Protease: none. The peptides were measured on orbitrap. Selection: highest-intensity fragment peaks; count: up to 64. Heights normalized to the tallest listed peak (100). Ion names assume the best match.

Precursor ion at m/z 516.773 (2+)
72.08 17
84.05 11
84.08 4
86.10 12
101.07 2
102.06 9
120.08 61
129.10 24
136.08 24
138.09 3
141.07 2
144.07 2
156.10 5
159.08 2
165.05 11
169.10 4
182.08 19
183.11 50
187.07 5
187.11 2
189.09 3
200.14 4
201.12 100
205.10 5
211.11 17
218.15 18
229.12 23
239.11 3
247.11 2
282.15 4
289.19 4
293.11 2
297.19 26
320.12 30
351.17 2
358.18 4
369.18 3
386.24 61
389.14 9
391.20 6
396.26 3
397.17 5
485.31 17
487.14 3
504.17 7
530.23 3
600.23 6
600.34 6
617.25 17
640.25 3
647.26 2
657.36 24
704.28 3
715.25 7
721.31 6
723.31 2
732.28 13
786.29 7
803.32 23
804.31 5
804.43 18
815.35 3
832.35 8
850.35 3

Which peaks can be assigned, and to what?
immonium V = 72.08; immonium E-H2O = 84.05; immonium K-NH3 = 84.08; a1 = 102.06; immonium F = 120.08; PA internal = 169.10; y2-H2O = 200.14; a2 = 201.12; FG internal = 205.10; b2-H2O = 211.11; y2 = 218.15; b2 = 229.12; y3 = 289.19; PAK internal = 297.19; FGD internal = 320.12; b3-H2O = 358.18; GDVP internal = 369.18; y4 = 386.24; VPAK internal = 396.26; y5 = 485.31; b5-H2O = 530.23; y6 = 600.34; y7 = 657.36; y8 = 804.43

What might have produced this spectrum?
EVFGDVPAKA 99%

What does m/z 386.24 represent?
m/z 386.24 is assigned as y4, that is, the last 4 residues (PAKA), charge 1+.

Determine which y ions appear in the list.
y2, y3, y4, y5, y6, y7 and y8.

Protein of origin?
17-beta-hydroxysteroid dehydrogenase type 1 (HSD17B1, P14061), residues 283 to 292.

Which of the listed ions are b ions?
b2.